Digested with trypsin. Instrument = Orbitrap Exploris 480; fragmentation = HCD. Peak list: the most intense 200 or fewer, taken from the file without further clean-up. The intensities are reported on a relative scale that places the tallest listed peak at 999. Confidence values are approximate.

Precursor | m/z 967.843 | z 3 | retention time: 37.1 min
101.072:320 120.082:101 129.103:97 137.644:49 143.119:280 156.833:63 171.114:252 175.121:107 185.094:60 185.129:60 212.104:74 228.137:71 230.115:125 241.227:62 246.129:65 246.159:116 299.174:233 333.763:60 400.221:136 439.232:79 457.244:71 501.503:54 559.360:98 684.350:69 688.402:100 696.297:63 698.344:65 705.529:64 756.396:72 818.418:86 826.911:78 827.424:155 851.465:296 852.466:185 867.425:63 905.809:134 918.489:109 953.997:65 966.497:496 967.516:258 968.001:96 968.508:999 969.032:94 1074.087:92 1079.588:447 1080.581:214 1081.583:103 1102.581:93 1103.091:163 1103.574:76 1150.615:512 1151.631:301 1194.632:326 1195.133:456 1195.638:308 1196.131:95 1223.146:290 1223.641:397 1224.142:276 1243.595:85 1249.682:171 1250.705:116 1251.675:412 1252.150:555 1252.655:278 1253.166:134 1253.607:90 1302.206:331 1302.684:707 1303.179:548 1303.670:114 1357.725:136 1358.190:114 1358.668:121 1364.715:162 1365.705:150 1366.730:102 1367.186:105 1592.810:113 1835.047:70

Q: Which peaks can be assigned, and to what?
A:
| m/z | ion |
|---|---|
| 175.121 | y1 +R |
| 246.159 | y2 +A |
| 559.360 | y5 +SLI |
| 688.402 | y6 +E |
| 851.465 | y7 +Y |
| 1079.588 | y9 +ID |
| 1150.615 | y10 +A |
| 1249.682 | y11 +V |
| 1364.715 | y12 +D |
| 1592.810 | y14 +DL |
| 1074.087 | y20²⁺ |
| 1102.581 | y21²⁺ +G |
| 1194.632 | y23²⁺ +PS |
| 1223.146 | y24²⁺ +G |
| 1251.675 | y25²⁺ +G |
| 171.114 | b2 +AV |
| 299.174 | b3 +Q |
| 400.221 | b4 +T |
| 457.244 | b5 +G |
| 698.344 | b8 +GPS |
| 826.911 | b18²⁺ |
| 439.232 | b5-H2O |
| 818.418 | b18-NH3²⁺ |
| 143.119 | a2 |
| 185.094 | PS internal |
| 185.129 | AL internal |
| 212.104 | GGP internal |
| 228.137 | VQ internal |
| 230.115 | QT internal |
| 101.072 | immonium Q |
| 852.466 | y7 13C |
| 1103.091 | y21²⁺ 13C |
| 1195.133 | y23²⁺ 13C |
| 1195.638 | y23²⁺ 13C2 |
| 1196.131 | y23²⁺ 13C3 |
| 1223.641 | y24²⁺ 13C |
| 1224.142 | y24²⁺ 13C2 |

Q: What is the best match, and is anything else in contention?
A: AVQTGGPSGGALANKDLDVAIDYESLIAR
Match confidence: 0.99

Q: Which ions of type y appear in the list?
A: y1, y2, y5, y6, y7, y9, y10, y11, y12, y14, y20, y21, y23, y24 and y25.

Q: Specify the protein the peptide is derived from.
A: NADH-quinone oxidoreductase subunit F (C3Y92_00835, A0A4P6HFD4, Solidesulfovibrio carbinolicus), residues 286 to 314.

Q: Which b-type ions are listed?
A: b2, b3, b4, b5, b8 and b18.

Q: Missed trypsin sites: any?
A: Missed sites: 1, after K15.